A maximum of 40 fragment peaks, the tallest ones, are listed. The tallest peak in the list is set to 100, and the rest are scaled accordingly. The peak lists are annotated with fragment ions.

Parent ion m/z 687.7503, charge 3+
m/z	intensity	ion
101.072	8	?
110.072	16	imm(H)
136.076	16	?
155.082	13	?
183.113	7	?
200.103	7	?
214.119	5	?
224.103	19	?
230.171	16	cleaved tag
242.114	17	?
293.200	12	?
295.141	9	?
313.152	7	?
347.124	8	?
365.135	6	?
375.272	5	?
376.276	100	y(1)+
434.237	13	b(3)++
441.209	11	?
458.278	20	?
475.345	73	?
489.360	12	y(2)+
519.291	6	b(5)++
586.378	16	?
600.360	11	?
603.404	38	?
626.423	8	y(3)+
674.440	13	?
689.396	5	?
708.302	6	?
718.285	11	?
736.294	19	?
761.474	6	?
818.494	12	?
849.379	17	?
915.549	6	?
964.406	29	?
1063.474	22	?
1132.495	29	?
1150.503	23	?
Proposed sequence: [+229.1629]-C[+47.9847]K[+229.1629]ELGITALHIK[+229.1629] [0.40] or other [0.60]
Precursor neutral mass: 2060.229 Da

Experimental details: Taxon: Rattus norvegicus. Experimental condition: material: adenohypophysis; multiplexed conditions: negative control and GnRH (gonadorelin) treated. The enzyme used for digestion was trypsin. Data were collected with HCD fragmentation on Q Exactive HF.